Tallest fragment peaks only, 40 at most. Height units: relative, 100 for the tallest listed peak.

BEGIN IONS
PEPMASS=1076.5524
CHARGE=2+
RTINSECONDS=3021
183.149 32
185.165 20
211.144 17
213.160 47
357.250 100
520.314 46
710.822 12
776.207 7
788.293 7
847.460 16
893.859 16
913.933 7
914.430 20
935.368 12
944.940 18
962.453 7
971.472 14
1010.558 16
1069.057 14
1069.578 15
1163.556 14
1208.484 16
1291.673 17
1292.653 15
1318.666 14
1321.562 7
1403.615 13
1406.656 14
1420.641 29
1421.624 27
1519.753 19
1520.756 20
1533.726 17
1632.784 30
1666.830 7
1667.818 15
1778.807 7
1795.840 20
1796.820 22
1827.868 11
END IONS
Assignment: VLLC(+57.02)FSNGNHYDIVYPIK [0.99]
Elemental formula: C100H150N24O27S; Calculated mass: 2151.0823 Da; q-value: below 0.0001; Protein match: OTU domain-containing protein 4 (OTUD4, Q01804); Position in protein: 139-156
Fragment assignments: 357.250 [y3], 213.160 [b2], 520.314 [y4], 183.149 [int PI-CO], 1632.784 [b14], 1420.641 [b12], 1520.756 [y13 iso1], 1795.840 [b15], 185.165 [a2], 1519.753 [y13], 211.144 [int PI], 1533.726 [b13], 1010.558 [y8], 1318.666 [y11], 1403.615 [b12-NH3], 710.822 [b12++], 1778.807 [b15-NH3], 913.933 [y15++], 1666.830 [y14]

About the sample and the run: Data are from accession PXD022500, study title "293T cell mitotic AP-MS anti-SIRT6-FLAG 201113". Source organism: Homo sapiens. Sample details: strain: HEK293T; material: cells; treatment: paclitaxel (mitotic arrest); time: mitosis; medium: DMEM with 10% fetal bovine serum; extract: anti-FLAG immunoprecipitation, in-gel digest. Proteolysis was carried out with trypsin. For these measurements the instrument was Q Exactive HF and fragmentation was done by HCD.